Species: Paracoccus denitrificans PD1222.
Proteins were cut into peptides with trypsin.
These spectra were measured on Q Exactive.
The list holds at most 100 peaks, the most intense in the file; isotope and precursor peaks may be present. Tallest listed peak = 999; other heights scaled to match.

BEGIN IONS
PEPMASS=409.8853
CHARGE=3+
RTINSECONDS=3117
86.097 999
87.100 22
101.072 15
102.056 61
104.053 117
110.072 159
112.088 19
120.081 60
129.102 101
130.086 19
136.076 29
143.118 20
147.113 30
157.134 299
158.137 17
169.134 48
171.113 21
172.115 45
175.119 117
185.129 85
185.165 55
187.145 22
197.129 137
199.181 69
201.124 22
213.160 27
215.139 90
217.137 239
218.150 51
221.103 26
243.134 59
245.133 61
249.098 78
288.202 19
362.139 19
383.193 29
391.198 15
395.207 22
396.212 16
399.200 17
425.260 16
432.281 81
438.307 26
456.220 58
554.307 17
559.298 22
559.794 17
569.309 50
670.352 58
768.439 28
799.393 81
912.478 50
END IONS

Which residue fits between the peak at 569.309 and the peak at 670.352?
Here the gap is 101.043, a match for threonine (T) with its residue mass of 101.048.

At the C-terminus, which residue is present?
Lysine, symbol K.

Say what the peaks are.
147.113 = y1 +K | 399.200 = y3 +HD | 456.220 = y4 +G | 569.309 = y5 +L | 670.352 = y6 +T | 799.393 = y7 +E | 912.478 = y8 +L | 185.129 = b2 +AL | 129.102 = y1-H2O | 130.086 = y1-NH3 | 391.198 = y7-H2O^2 | 157.134 = a2 | 143.118 = internal LG-CO | 171.113 = internal LG | 187.145 = internal TL-CO | 197.129 = internal TL-H2O | 215.139 = internal TL | 217.137 = internal LM-CO | 243.134 = internal LE | 245.133 = internal LM | 86.097 = immonium L/I | 102.056 = immonium E | 104.053 = immonium M | 110.072 = immonium H | 87.100 = immonium L/I 13C | 158.137 = a2 13C

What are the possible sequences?
ALMLETLGHDK
Confidence: high, 99%